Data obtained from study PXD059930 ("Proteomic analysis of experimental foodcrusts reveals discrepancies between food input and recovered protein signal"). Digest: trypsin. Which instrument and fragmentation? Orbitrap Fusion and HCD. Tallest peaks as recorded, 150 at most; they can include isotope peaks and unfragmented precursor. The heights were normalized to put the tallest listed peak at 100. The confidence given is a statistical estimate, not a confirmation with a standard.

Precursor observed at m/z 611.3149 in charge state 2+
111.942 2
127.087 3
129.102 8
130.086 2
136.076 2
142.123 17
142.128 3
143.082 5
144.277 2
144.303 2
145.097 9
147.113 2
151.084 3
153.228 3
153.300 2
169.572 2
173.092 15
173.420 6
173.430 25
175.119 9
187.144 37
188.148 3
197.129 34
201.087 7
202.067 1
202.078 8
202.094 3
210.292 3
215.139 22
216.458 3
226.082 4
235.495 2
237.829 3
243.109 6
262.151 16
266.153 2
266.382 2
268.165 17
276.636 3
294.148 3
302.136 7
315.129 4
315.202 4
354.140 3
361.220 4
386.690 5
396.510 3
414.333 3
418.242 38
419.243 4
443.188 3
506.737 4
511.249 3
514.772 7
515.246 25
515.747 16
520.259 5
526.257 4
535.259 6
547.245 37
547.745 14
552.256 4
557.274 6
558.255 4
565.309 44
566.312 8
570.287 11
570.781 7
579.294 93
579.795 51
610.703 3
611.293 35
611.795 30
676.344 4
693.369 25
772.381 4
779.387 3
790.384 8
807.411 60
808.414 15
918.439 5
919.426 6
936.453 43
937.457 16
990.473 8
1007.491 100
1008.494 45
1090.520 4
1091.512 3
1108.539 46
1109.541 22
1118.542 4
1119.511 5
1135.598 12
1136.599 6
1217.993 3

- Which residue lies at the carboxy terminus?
  Arginine [R].

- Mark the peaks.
  y1 +R	175.119
y2 +S	262.151
y3 +V	361.220
y4 +G	418.242
y5 +F	565.309
y6 +Q	693.369
y7 +N	807.411
y8 +E	936.453
y9 +A	1007.491
y10 +T	1108.539
b2 +IT	215.139
y6-NH3	676.344
y7-NH3	790.384
y8-H2O	918.439
y8-NH3	919.426
y9-NH3	990.473
y10-H2O	1090.520
b2-H2O	197.129
b3-H2O	268.165
b5-H2O	511.249
a2	187.144
internal-TA-CO	145.097
internal-TA	173.092
internal-AE	201.087
internal-NQ	243.109
internal-TAE	302.136
internal-AEN	315.129
internal-AENQ	443.188
a2 M+1	188.148
y4 M+1	419.243
y5 M+1	566.312
y7 M+1	808.414
y8 M+1	937.457
y9 M+1	1008.494
y10 M+1	1109.541

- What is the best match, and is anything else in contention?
  ITAENQFGVSR
Est. probability: 0.99